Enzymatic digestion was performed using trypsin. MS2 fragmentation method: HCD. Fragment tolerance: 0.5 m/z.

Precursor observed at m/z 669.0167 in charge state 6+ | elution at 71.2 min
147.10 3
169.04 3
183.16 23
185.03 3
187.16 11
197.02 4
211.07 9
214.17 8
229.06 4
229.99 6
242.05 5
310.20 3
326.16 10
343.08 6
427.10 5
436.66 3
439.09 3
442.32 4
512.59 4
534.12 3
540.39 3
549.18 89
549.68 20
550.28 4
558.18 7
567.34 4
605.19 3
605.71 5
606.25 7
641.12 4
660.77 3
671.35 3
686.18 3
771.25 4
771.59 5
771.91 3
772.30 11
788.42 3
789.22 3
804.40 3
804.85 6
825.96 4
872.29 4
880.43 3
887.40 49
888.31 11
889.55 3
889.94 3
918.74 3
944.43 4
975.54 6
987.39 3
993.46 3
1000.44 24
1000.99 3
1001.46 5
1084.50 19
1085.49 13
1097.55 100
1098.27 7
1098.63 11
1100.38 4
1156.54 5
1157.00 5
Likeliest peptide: [+57.0215]-AISNNEADAVTLDGGLVYEAGLKPNNLKPVVAEFHGTK
Conf.: speculative, 30%
Observed mass: 4008.057 Da
Fragment matches:
147.10 3 y1+
169.04 3 ?
183.16 23 ?
185.03 3 ?
187.16 11 ?
197.02 4 ?
211.07 9 ?
214.17 8 a2+
229.06 4 ?
229.99 6 ?
242.05 5 b2+
310.20 3 ?
326.16 10 ?
343.08 6 ?
427.10 5 ?
436.66 3 ?
439.09 3 ?
442.32 4 y4+
512.59 4 ?
534.12 3 ?
540.39 3 ?
549.18 89 ?
549.68 20 ?
550.28 4 ?
558.18 7 ?
567.34 4 ?
605.19 3 ?
605.71 5 ?
606.25 7 ?
641.12 4 ?
660.77 3 ?
671.35 3 ?
686.18 3 b6+
771.25 4 ?
771.59 5 ?
771.91 3 ?
772.30 11 y7-NH3+
788.42 3 ?
789.22 3 y7+
804.40 3 ?
804.85 6 ?
825.96 4 ?
872.29 4 b8+
880.43 3 ?
887.40 49 ?
888.31 11 ?
889.55 3 ?
889.94 3 ?
918.74 3 ?
944.43 4 ?
975.54 6 ?
987.39 3 y9+
993.46 3 ?
1000.44 24 ?
1000.99 3 ?
1001.46 5 ?
1084.50 19 y10+
1085.49 13 y10+ isotope
1097.55 100 ?
1098.27 7 ?
1098.63 11 ?
1100.38 4 ?
1156.54 5 y21++
1157.00 5 ?